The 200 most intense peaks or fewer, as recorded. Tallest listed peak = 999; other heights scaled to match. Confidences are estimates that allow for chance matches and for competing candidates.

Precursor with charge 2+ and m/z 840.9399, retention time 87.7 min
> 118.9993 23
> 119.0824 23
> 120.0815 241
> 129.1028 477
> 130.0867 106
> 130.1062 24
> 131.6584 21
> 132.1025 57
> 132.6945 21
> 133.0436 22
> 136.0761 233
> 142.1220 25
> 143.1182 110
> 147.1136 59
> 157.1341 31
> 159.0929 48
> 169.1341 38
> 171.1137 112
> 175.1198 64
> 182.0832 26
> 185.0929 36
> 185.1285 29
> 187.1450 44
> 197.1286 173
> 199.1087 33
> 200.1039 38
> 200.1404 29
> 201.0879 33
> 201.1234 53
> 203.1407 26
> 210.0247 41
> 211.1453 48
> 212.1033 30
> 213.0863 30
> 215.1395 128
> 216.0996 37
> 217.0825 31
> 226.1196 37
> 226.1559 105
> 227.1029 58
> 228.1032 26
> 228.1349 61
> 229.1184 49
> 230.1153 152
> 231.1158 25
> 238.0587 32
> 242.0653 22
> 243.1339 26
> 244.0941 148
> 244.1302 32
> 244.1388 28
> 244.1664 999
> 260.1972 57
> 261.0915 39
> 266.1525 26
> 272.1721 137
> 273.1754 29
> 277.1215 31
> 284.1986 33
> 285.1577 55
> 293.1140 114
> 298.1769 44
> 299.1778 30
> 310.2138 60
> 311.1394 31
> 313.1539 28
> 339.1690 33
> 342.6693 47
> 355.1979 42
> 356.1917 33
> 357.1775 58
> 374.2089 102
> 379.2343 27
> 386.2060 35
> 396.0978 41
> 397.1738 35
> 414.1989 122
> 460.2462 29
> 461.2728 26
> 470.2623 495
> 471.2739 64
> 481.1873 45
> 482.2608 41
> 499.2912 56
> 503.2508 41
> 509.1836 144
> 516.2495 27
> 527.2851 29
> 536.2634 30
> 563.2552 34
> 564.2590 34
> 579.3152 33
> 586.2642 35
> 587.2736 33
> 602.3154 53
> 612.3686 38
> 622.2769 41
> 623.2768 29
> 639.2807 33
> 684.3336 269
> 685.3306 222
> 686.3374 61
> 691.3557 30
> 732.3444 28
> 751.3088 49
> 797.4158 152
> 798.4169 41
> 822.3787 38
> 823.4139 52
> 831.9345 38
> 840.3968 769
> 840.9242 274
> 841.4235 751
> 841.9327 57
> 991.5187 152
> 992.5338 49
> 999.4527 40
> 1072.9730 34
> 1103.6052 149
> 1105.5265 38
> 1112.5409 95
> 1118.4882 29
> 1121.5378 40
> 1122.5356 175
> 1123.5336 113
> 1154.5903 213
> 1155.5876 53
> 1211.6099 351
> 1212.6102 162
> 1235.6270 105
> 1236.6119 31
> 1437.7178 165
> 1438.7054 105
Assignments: 147.1136 y1 +K; 244.1664 y2 +P; 470.2623 y4 +PE; 991.5187 y9; 1154.5903 y10 +Y; 171.1137 b2 +GL; 285.1577 b3 +N; 414.1989 b4 +E; 527.2851 b5 +L; 999.4527 b9; 1112.5409 b10 +L; 1211.6099 b11 +V; 1437.7178 b13 +PE; 129.1028 y1-H2O; 130.0867 y1-NH3; 226.1559 y2-H2O; 355.1979 y3-H2O; 397.1738 b4-NH3; 143.1182 a2; 386.2060 a4; 499.2912 a5; 831.9345 parent-H2O^2; 310.2138 internal LVP; 339.1690 internal LNE-H2O; 357.1775 internal LNE; 136.0761 immonium Y; 130.1062 y1-H2O isotope; 1155.5876 y10 isotope; 1212.6102 b11 isotope
Interpretation: GLNELYGHDLVPEPK
Estimated confidence: secure
Molecular formula: C76H117N19O24
Monoisotopic mass: 1679.8519 Da
Cleavages seen: 10 of 14
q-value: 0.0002
Organism: Nematostella vectensis
Observed mass: 1679.865 Da
Order taken from the database: G1-L2, G7-D9, P12-E13

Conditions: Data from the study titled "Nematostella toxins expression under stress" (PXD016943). Source species: Nematostella vectensis. Sample conditions: material: whole polyps (3 females pooled); strain: North Carolina population; treatment: control (20 °C, normal conditions). The digest was prepared with trypsin. Measured on Q Exactive (HCD).